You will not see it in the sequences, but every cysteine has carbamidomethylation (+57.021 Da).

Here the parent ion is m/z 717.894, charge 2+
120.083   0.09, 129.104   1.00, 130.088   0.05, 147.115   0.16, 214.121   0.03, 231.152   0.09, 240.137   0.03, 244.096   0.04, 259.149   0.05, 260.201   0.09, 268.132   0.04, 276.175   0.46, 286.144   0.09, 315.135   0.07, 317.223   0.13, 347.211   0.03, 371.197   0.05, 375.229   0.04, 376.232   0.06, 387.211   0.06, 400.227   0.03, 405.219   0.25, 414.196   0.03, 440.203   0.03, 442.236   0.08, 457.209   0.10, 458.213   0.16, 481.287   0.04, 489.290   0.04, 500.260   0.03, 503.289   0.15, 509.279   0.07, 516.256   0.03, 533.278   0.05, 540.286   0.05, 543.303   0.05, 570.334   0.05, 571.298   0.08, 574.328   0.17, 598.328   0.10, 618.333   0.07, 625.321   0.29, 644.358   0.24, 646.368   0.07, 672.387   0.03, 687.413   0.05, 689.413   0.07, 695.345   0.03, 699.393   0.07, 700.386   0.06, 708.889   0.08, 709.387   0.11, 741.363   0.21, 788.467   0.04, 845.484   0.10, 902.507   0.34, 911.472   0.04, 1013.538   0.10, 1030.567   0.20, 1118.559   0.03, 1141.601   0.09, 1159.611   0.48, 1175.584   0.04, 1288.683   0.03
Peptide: FKEQGGTIAGEGIK (secure)
PTMs: none
Chemical formula: C63H103N17O21
Calculated monoisotopic mass: 1433.7514 Da
Bonds covered: 12 of 13
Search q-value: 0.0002
Protein: Flavodoxin (ykuP, A0A1D2K8N1)
Species: Brochothrix thermosphacta
Order not shown by the fragments: G10-E11
Fragment assignments:
129.104,y1-H2O
1159.611,y12
276.175,b2
902.507,y10
405.219,b3
644.358,y13^2+
1030.567,y11
574.328,y6
147.115,y1
503.289,y5
317.223,y3
709.387,precursor-NH3^2+
1013.538,y11-NH3
845.484,y9
260.201,y2
1141.601,y12-H2O
120.083,imm F
708.889,precursor-H2O^2+
571.298,y12-H2O^2+
315.135,EQG internal
387.211,b3-H2O
130.088,y1-NH3
687.413,y7
533.278,b4
259.149,b2-NH3
371.197,IAGE internal
1175.584,b12
788.467,y8
244.096,GEG internal
516.256,b4-NH3
1118.559,b11

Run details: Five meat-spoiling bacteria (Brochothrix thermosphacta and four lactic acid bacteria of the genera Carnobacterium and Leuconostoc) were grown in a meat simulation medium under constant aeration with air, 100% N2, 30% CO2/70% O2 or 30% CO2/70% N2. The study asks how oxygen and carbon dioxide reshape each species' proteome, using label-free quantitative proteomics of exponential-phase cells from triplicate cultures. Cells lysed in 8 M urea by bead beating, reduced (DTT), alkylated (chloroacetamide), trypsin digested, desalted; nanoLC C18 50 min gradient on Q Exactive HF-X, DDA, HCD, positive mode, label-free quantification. Conditions of this sample: material: bacterial cells; medium: meat simulation medium; time: exponential growth phase. Proteolysis was carried out with trypsin. Run on Q Exactive HF-X, fragmented with HCD.